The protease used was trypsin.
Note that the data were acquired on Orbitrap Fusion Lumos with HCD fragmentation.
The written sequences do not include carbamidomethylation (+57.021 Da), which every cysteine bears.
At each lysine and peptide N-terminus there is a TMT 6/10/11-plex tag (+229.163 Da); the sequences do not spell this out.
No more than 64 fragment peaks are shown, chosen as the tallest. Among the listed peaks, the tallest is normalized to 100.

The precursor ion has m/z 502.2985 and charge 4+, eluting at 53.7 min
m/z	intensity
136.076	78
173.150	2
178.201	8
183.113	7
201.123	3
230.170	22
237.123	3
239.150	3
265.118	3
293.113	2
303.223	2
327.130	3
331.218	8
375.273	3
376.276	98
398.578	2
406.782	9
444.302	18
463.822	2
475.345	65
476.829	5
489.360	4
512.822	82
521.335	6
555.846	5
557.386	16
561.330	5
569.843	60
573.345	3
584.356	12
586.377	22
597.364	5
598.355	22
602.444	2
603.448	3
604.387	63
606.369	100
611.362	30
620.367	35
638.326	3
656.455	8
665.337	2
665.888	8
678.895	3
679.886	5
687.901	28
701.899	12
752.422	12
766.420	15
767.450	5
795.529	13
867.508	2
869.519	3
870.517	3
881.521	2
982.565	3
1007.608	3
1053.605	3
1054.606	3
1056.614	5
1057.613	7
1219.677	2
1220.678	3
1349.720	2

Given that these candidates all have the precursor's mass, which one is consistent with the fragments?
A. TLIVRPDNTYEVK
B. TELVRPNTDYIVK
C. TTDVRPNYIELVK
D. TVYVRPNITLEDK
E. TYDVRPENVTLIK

A; TLIVRPDNTYEVK.

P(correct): 99%
Peaks accounted for:
mz,ion
136.076,immonium Y
230.170,intact tag
237.123,int. TY-CO
265.118,int. TY
293.113,int. YE
303.223,a_1+
327.130,int. PDN
331.218,b_1+
376.276,y_1+
406.782,b_5++
444.302,b_2+
475.345,y_2+
512.822,b_7++
557.386,b_3+
561.330,b_8-NH3++
569.843,b_8++
586.377,y_3-H2O+
604.387,y_3+
611.362,b_9-H2O++
620.367,b_9++
656.455,b_4+
701.899,b_10++
766.420,b_11++
767.450,y_4+
795.529,b_5-NH3+
1007.608,b_7-NH3+